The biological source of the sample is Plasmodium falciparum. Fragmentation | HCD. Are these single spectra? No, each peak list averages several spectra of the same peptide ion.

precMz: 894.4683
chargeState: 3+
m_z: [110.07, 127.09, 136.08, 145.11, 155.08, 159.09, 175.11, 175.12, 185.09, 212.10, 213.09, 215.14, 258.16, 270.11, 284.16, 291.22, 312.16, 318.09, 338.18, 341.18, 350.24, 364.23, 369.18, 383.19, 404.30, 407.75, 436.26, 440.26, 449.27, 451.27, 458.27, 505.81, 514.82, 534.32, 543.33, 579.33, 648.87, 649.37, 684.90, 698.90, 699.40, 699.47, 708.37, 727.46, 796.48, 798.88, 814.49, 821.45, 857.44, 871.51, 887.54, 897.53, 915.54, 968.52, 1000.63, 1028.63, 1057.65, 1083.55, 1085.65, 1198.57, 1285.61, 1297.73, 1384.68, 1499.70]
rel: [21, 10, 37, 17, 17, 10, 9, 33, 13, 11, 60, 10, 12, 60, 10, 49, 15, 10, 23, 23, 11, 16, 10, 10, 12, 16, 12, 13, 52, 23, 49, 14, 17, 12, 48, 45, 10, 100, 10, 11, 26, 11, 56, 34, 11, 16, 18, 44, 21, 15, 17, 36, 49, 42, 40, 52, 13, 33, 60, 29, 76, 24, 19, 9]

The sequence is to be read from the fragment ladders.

Neutral mass 2680.383 Da (precursor m/z 894.4683, 3+).

y series, C-terminal residue first, counted from water plus a proton (19.018):
y1 175.12: +156.10 = R
y2 338.18: +163.06 = Y
y3 451.27: +113.09 = L/I
y4 579.33: +128.06 = Q
y5 708.37: +129.04 = E
y6 821.45: +113.08 = L/I
y7 968.52: +147.07 = F
y8 1083.55: +115.03 = D
y9 1198.57: +115.02 = D
y10 1285.61: +87.04 = S
y11 1384.68: +99.07 = V
y12 1499.70: +115.02 = D
Interval from the last y ion to the full peptide (MH+): 1181.69 = a gap that this step does not resolve

b fragments, read from the N-terminus, starting with one proton (1.007):
b(n) 727.46: +726.45 = a gap that this step does not resolve
b(n) 814.49: +87.03 = S
b(n) 915.54: +101.05 = T
b(n) 1028.63: +113.09 = L/I
b(n) 1085.65: +57.02 = G
b(n) 1297.73: +212.08 = a gap that could be D + P

Between the cleavages of b 1085.65 and y 1499.70, by the precursor mass: 97.05 = P

What the steps support is (726.45 Da)STLGPDVSDDFLEQLYR; they leave the rest open. Leu and Ile weigh the same, so both are written L.

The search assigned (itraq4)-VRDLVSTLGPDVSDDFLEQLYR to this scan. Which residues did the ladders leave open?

Gap 726.45 -> (itraq4)-VRDLV (726.451)
The peptide's calculated mass is 2680.383 Da.

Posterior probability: 99%
Peak annotations: {"175.12": "y1", "338.18": "y2", "451.27": "y3", "579.33": "y4", "708.37": "y5", "821.45": "y6", "968.52": "y7", "1083.55": "y8", "1198.57": "y9", "1285.61": "y10", "1384.68": "y11", "1499.70": "y12", "798.88": "y13++", "258.16": "b3++", "727.46": "b5", "364.23": "b5++", "814.49": "b6", "407.75": "b6++", "915.54": "b7", "458.27": "b7++", "1028.63": "b8", "514.82": "b8++", "1085.65": "b9", "543.33": "b9++", "1297.73": "b11", "649.37": "b11++", "698.90": "b12++", "857.44": "b15++", "796.48": "b6-H2O", "897.53": "b7-H2O", "449.27": "b7-H2O++", "505.81": "b8-H2O++", "534.32": "b9-H2O++", "699.47": "a5", "887.54": "a7", "1000.63": "a8", "1057.65": "a9", "127.09": "int GP-CO", "155.08": "int GP", "185.09": "int PD-CO", "213.09": "int PD", "215.14": "int TL", "270.11": "int GPD", "312.16": "int PDV", "318.09": "int SDD", "369.18": "int GPDV", "383.19": "int LGPD", "136.08": "imm Y", "145.11": "cleaved tag"}